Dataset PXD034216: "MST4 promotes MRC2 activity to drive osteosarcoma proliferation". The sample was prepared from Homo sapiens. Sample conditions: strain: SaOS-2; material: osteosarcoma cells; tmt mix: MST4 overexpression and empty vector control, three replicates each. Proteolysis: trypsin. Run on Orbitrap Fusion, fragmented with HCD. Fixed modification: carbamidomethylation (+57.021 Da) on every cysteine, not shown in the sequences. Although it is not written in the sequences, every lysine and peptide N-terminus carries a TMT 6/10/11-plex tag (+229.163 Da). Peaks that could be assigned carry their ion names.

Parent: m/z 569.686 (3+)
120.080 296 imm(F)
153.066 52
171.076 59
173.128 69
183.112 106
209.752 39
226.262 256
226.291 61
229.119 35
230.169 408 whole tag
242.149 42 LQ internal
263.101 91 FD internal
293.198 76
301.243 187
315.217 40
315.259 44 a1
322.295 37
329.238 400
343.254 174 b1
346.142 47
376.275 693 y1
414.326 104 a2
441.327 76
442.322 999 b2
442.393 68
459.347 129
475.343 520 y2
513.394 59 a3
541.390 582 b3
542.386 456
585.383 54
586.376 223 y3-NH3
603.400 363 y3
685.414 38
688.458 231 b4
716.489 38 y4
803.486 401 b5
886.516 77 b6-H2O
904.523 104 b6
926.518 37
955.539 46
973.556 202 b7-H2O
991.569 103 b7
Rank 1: LVVFDTSLQVK (99%)
Modified residues: only the fixed ones
Protein: 5'-AMP-activated protein kinase subunit gamma-1 (PRKAG1, P54619)
Neutral mass: 1706.036 Da
Order taken from the database: none